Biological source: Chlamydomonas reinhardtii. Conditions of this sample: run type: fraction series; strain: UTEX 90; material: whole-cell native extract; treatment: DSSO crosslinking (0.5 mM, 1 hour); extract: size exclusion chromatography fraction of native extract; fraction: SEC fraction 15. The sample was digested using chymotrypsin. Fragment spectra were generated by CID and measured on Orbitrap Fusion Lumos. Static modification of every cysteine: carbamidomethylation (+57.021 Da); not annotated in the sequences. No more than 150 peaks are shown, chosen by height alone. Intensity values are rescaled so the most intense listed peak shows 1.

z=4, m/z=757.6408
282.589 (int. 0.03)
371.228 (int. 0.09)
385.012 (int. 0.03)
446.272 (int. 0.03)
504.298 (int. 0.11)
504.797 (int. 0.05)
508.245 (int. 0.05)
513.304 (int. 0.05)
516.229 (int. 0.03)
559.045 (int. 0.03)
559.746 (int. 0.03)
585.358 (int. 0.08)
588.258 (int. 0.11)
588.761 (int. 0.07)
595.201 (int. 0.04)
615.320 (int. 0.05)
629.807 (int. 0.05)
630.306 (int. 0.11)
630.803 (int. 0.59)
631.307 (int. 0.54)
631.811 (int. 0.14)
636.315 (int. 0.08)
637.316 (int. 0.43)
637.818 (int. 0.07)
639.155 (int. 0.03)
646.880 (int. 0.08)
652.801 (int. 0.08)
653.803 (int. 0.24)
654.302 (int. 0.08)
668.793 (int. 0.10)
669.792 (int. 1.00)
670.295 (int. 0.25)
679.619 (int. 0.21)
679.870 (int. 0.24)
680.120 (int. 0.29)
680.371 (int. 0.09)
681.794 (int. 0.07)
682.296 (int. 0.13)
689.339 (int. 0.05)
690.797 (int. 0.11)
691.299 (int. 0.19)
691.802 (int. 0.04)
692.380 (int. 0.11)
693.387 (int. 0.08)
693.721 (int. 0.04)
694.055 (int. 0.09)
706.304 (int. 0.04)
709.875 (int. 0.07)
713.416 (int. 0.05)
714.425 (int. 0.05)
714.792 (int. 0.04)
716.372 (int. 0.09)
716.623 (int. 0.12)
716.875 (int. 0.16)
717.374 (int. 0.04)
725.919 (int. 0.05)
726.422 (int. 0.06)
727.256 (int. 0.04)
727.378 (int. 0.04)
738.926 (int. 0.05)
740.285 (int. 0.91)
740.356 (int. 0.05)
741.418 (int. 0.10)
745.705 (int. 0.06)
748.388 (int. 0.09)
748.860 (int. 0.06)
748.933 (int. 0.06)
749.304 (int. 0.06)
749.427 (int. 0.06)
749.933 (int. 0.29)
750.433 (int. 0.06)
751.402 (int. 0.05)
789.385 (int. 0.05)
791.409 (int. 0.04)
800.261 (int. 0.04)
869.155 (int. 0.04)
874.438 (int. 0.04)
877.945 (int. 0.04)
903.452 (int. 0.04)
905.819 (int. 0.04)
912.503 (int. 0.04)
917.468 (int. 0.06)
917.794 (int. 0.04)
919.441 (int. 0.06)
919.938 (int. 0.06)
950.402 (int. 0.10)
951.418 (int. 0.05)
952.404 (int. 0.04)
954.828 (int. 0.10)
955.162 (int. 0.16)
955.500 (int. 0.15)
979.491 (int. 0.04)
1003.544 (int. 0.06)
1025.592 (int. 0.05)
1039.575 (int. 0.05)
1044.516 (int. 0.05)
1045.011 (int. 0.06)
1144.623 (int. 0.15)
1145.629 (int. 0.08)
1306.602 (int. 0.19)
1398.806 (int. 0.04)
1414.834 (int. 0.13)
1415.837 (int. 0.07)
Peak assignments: 504.298 is b(10)-H2O^2; 504.797 is b(10)-H2O^2+i; 513.304 is b(10)^2; 646.880 is b(13)^2; 725.919 is b(15)^2; 726.422 is b(15)^2+i; 912.503 is b(9); 950.402 is y(8); 1025.592 is b(10); 1039.575 is b(22)^2
Leading candidate: TGPKSLQVTLPVAASVPSSGLSPADCNNIF
Match confidence: 0.60
Neutral mass: 3026.534 Da